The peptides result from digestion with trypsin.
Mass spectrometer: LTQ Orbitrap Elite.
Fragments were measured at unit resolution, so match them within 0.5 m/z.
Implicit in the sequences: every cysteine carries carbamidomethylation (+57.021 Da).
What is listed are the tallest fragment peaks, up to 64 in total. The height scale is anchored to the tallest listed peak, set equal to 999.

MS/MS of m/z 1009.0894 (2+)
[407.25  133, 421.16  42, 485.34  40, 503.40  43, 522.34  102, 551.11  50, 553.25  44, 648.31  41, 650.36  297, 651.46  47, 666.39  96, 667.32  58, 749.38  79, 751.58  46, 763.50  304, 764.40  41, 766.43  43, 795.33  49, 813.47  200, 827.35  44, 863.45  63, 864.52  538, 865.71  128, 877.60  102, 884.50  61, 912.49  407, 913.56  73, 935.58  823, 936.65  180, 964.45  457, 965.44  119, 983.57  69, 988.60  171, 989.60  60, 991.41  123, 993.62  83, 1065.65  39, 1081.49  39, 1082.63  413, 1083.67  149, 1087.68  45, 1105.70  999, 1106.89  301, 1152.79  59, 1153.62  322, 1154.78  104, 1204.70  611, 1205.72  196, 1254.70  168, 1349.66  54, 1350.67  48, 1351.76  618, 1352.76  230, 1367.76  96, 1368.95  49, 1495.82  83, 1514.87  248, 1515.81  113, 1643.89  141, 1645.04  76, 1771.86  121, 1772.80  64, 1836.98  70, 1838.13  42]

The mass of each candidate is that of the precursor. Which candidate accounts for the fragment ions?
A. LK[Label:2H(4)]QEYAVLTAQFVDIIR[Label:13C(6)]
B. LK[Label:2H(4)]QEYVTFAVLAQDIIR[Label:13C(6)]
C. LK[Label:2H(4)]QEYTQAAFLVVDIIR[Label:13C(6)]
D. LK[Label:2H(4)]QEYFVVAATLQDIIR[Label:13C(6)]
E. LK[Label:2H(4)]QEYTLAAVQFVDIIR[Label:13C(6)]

Option D.

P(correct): 99%
Explained peaks: 1105.70 is y10 | 935.58 is y8 | 1351.76 is y12 | 1204.70 is y11 | 864.52 is y7 | 1082.63 is b9 | 912.49 is b7 | 1153.62 is b10 | 763.50 is y6 | 1106.89 is y10 isotope | 650.36 is y5 | 1514.87 is y13 | 1352.76 is y12 isotope | 813.47 is b6 | 1205.72 is y11 isotope | 936.65 is y8 isotope | 988.60 is y9-H2O | 1254.70 is b11 | 1083.67 is b9 isotope | 1643.89 is y14 | 407.25 is y3 | 865.71 is y7 isotope | 1771.86 is y15 | 1515.81 is y13 isotope | 1154.78 is b10 isotope | 522.34 is y4 | 877.60 is y15-H2O++ | 666.39 is b5 | 1367.76 is b12 | 1495.82 is b13 | 993.62 is b8-H2O | 1645.04 is y14 isotope | 913.56 is b7 isotope | 1836.98 is b16 | 983.57 is a8 | 1772.80 is y15 isotope | 884.50 is a7 | 1349.66 is b12-H2O | 1368.95 is b12 isotope | 795.33 is b6-H2O | 651.46 is y5 isotope | 1087.68 is y10-H2O | 553.25 is y10++ | 503.40 is b4 | 1838.13 is b16 isotope | 764.40 is y6 isotope | 648.31 is b5-H2O | 485.34 is b4-H2O | 1065.65 is b9-NH3